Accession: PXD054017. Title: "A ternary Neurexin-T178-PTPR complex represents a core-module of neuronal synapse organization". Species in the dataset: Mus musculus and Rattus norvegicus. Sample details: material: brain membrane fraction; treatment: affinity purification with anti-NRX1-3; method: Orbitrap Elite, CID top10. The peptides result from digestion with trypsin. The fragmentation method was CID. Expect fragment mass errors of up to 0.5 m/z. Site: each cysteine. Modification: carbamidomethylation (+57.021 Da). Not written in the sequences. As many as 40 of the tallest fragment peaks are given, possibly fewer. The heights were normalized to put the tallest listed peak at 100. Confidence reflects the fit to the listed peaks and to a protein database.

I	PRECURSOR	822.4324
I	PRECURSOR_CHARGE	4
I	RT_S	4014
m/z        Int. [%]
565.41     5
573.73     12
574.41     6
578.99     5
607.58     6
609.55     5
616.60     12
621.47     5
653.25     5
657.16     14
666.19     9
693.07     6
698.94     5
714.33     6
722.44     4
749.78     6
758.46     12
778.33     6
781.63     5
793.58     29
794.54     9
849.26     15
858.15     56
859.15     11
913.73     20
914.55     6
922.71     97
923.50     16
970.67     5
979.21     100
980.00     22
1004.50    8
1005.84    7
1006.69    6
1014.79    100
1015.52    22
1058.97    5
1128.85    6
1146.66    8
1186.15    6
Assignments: 979.21 is y17++, 1014.79 is y18++, 922.71 is y16++, 858.15 is y15++, 793.58 is y14++, 913.73 is y16-H2O++, 573.73 is b11++, 758.46 is b7, 666.19 is b13++, 1146.66 is b11, 693.07 is y12++, 1128.85 is y20++, 1186.15 is y21++, 722.44 is b14++
Suggested sequence: IGVKFNVGTDDIAIEESNAIINDGKYHVVR
Conf.: confident
Modifications: none | Precursor error: +0.3 ppm | Share of listed intensity explained: 68% | Backbone bonds with an ion: 10 of 29 | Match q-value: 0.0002